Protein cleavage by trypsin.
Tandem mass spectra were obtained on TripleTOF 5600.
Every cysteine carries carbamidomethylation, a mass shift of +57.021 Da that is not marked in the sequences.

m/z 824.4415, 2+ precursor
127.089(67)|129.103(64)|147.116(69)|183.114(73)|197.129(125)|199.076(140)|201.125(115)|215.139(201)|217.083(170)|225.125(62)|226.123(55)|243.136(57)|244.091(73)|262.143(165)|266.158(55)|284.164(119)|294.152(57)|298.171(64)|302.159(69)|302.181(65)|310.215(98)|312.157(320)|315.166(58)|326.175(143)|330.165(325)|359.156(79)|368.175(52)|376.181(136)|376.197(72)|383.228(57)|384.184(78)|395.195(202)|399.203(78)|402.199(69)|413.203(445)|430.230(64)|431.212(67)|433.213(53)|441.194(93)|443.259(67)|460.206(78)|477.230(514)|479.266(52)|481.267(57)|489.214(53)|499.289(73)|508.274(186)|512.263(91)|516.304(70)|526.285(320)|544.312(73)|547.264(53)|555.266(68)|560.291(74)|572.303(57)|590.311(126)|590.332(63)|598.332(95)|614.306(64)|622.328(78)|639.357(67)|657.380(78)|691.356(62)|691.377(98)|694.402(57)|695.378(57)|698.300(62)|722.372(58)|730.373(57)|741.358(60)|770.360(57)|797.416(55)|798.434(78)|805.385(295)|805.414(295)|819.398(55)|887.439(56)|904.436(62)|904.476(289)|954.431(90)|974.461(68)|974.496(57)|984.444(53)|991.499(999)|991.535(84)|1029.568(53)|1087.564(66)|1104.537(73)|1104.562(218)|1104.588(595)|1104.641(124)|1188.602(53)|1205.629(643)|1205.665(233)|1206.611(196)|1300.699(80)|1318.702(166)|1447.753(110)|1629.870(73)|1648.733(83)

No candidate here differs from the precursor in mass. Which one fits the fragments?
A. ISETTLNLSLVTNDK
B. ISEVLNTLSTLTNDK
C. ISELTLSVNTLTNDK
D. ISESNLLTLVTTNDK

Option C. The matched b and y ions number 8 for A, 9 for B, 15 for C and 7 for D.

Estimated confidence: very strong
Peak assignments: 262.143 = y2, 376.181 = y3, 477.230 = y4, 590.311 = y5, 691.356 = y6, 805.414 = y7, 904.476 = y8, 991.499 = y9, 1104.588 = y10, 1205.629 = y11, 1318.702 = y12, 1447.753 = y13, 201.125 = b2, 330.165 = b3, 657.380 = b6, 129.103 = y1-H2O, 359.156 = y3-NH3, 460.206 = y4-NH3, 572.303 = y5-H2O, 887.439 = y8-NH3, 974.496 = y9-NH3, 1087.564 = y10-NH3, 1188.602 = y11-NH3, 1300.699 = y12-H2O, 183.114 = b2-H2O, 312.157 = b3-H2O, 526.285 = b5-H2O, 197.129 = int LT-H2O, 215.139 = int LT, 217.083 = int SE, 315.166 = int VNT, 402.199 = int SVNT, 430.230 = int NTLT, 431.212 = int SELT